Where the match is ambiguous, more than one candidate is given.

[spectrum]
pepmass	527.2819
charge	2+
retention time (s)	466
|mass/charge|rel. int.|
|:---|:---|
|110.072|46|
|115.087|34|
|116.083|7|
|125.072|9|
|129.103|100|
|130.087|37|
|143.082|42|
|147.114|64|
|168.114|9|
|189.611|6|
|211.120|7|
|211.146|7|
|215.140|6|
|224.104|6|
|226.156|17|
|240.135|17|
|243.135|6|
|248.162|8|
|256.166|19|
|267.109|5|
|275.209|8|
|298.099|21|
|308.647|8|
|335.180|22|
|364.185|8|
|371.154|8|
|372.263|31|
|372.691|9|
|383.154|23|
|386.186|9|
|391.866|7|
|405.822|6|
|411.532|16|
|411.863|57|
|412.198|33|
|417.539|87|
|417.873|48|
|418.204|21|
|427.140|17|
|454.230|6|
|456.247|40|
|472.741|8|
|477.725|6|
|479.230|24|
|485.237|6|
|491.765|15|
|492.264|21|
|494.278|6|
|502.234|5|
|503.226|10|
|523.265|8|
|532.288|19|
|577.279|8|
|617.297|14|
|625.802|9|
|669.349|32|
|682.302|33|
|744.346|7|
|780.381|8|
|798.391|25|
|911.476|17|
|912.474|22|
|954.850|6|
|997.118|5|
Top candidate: AALQ(+0.98)HC(+57.02)PKK (99%)
Monoisotopic mass: 1052.5437 Da | Error: +5.3 ppm | Share of listed intensity explained: 50% | Cleavages seen: 8 of 8 | Species: Homo sapiens | Neutral mass: 1052.549 Da | Order taken from the database: none
Peak annotations:
ion	m/z
y1-H2O+	129.103
y1+	147.114
Imm-H	110.072
b2+	143.082
y7++	456.247
y1-NH3+	130.087
a2+	115.087
b6+	682.302
y5+	669.349
y3+	372.263
y6+	798.391
y5++	335.180
b3+	256.166
y4+	532.288
internal Q(+0.98)HC(+57.02)	427.140
y7+	911.476
y8++	491.765
b2-H2O+	125.072
internal C(+57.02)PK	386.186
y2+	275.209
b8++	454.230

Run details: Taxonomy: Homo sapiens. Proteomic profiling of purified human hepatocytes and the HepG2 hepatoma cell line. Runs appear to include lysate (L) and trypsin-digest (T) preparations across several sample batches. Proteins were digested with trypsin. MS2 fragmentation method: HCD.